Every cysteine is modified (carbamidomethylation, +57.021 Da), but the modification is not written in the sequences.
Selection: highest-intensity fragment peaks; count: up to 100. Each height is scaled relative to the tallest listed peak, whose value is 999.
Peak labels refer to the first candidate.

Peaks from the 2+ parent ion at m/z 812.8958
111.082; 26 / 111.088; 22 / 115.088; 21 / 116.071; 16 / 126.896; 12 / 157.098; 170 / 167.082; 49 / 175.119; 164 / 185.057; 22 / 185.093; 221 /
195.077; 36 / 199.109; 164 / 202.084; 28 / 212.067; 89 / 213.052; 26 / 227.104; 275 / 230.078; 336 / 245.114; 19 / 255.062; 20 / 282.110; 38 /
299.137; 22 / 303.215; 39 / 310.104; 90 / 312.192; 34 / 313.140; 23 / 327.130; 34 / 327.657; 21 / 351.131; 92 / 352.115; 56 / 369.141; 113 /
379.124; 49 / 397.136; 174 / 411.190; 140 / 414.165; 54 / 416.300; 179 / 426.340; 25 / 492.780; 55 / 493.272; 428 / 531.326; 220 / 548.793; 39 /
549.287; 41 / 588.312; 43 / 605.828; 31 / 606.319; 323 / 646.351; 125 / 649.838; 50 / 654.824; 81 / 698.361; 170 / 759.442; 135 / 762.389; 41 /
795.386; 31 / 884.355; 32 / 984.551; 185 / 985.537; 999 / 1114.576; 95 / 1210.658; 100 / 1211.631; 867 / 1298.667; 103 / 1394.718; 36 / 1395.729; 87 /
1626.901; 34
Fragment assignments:
  985.537 y8
  1211.631 y10
  493.272 y8++
  230.078 b2
  606.319 y10++
  227.104 int(PE)
  185.093 int(PS)
  531.326 y4
  416.300 y3
  397.136 b4-NH3
  157.098 int(PS-CO)
  698.361 y12++
  175.119 y1
  199.109 int(PE-CO)
  411.190 int(PSPE)
  759.442 y6
  646.351 y5
  1298.667 y11
  1114.576 y9
  310.104 b3-NH3
  212.067 b2-H2O
  1395.729 y12
  414.165 b4
  649.838 y11++
  167.082 int(PS-H2O)
  549.287 y9-NH3++
  548.793 y9-H2O++
  303.215 y2
  327.130 b3
  202.084 a2
  213.052 b2-NH3
  299.137 a3
Putative peptide: DNPSPEPQ[Deamidated]LDDIKR
P(correct): 99%
Modifications: deamidation on Q8 | Mass error: +1.9 ppm | Intensity explained: 82% | Bond coverage: 11 of 13 | Source protein: ELL-associated factor 1 (EAF1, Q96JC9) | Protein positions: 162-175

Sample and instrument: Organism of origin: Homo sapiens. The peptides result from digestion with trypsin. Fragmentation was done with HCD.